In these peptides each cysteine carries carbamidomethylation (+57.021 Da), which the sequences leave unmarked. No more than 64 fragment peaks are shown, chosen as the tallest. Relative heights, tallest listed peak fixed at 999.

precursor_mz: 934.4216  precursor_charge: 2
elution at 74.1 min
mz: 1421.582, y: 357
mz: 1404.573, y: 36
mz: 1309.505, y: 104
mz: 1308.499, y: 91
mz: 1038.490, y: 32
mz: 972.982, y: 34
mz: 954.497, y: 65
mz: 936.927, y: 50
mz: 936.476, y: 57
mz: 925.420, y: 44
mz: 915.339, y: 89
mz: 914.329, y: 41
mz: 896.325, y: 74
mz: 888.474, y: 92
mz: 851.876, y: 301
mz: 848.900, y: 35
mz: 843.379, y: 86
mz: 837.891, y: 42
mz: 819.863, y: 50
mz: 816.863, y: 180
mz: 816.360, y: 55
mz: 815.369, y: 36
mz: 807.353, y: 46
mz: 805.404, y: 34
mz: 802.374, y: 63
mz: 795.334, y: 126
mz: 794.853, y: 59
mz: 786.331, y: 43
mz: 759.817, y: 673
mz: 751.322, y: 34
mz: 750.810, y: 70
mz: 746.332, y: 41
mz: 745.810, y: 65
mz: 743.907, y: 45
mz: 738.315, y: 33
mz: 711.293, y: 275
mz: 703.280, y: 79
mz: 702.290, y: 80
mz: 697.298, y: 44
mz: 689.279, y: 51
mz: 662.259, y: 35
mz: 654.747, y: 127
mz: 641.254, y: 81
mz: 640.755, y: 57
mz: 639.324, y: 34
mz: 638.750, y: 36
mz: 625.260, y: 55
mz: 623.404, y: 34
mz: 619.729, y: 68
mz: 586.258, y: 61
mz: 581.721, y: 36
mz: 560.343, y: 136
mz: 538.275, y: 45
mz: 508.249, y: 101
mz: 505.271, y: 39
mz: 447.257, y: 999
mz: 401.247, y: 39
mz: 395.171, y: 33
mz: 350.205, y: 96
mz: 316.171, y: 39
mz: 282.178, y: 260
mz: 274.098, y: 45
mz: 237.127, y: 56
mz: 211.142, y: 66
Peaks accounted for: 237.127 = y(2) +AF, 350.205 = y(3) +L, 447.257 = y(4) +P, 560.343 = y(5) +L, 954.497 = y(9), 274.098 = b(3) +GDT, 914.329 = b(8), 1308.499 = b(12), 654.747 = b(12)++, 1421.582 = b(13) +L, 711.293 = b(13)++, 759.817 = b(14)++ +P, 816.360 = b(15)++ +L, 851.876 = b(16)++ +A, 936.476 = y(9)-H2O, 896.325 = b(8)-H2O, 702.290 = b(13)-H2O++, 750.810 = b(14)-H2O++, 807.353 = b(15)-H2O++, 925.420 = prec-H2O++, 211.142 = int. LP, 282.178 = int. ALP, 1309.505 = b(12) 13C
Proposed peptides:
#1 GDTFSCM(ox)VGHEALPLAF [85%]
#2 other [15%]
Mods: oxidation on M7
Elemental formula: C82H122N20O26S2
Theoretical neutral mass: 1866.8281 Da
Intensity explained: 64%
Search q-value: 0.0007
From protein: Immunoglobulin heavy constant alpha 1 (IGHA1, P01876)

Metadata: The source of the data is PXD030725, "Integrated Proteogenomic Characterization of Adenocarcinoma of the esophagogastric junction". The sample analysed here came from Homo sapiens. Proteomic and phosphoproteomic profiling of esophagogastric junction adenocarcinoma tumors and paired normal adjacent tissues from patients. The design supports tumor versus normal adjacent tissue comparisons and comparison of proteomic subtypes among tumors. Sample conditions: material: esophagogastric junction tissue. Proteins were cut into peptides with trypsin. Mass spectrometer: autoflex.